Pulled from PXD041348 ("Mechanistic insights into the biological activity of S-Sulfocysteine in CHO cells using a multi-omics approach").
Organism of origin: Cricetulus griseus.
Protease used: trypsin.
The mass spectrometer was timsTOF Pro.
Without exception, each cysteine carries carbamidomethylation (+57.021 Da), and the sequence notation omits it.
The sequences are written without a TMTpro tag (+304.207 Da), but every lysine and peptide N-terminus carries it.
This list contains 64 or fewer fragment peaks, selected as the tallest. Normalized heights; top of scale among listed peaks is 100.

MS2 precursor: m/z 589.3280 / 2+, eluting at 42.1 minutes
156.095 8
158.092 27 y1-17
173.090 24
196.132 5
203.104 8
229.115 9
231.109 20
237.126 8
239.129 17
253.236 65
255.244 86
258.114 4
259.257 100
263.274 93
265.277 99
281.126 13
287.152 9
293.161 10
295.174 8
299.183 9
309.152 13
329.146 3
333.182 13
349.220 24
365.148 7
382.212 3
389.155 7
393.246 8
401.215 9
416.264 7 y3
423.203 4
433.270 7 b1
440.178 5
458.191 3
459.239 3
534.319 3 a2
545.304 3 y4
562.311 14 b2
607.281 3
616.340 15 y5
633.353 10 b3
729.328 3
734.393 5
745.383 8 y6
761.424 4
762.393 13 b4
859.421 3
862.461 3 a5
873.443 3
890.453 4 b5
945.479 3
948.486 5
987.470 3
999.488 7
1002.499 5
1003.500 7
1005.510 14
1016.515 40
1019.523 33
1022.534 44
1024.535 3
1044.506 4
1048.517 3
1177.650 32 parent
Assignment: QEAEQLR
Confidence in the match: 85%
Runners-up: something unlisted, 15%
PTMs: only the fixed ones
Molecular formula: C43[13C]7H85N13[15N]2O17
Error: -0.8 ppm
Matched intensity: 14%
Observed mass: 1176.641 Da